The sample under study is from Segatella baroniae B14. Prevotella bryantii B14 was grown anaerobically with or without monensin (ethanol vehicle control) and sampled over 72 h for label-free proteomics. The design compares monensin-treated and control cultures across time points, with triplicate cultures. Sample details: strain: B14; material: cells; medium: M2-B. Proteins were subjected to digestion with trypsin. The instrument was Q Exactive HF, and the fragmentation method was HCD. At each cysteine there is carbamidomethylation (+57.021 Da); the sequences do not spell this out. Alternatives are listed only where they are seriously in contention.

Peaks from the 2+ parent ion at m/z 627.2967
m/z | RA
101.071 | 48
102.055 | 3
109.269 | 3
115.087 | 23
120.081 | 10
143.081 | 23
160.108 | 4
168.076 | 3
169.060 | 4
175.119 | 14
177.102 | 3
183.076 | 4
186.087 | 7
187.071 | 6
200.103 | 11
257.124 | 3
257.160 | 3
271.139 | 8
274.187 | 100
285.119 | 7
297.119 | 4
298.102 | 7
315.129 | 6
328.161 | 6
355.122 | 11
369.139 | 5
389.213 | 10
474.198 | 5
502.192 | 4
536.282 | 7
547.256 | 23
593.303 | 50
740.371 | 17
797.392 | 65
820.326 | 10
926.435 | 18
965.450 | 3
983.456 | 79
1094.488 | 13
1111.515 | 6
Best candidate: AAQGEGFGFDVR - confident
Modified residues: none
Elemental formula: C55H80N16O18
Precursor mass error: -3.8 ppm
Protein match: Outer membrane protein beta-barrel domain-containing protein (PBR_2786, D8DZ73)
Protein positions: 282-293
Residues the ladder does not order: none
Ion assignments: Q immonium (101.071), E immonium (102.055), a2 (115.087), F immonium (120.081), b2 (143.081), internal GE-H2O (169.060), y1 (175.119), internal QG (186.087), internal GE (187.071), internal AQ (200.103), internal AQG (257.124), y2-NH3 (257.160), b3 (271.139), y2 (274.187), internal QGE-H2O (297.119), internal QGE (315.129), b4 (328.161), y3 (389.213), y4 (536.282), y10-H2O++ (547.256), y5 (593.303), y6 (740.371), y7 (797.392), y8 (926.435), y9-H2O (965.450), y9 (983.456), y10-NH3 (1094.488), y10 (1111.515)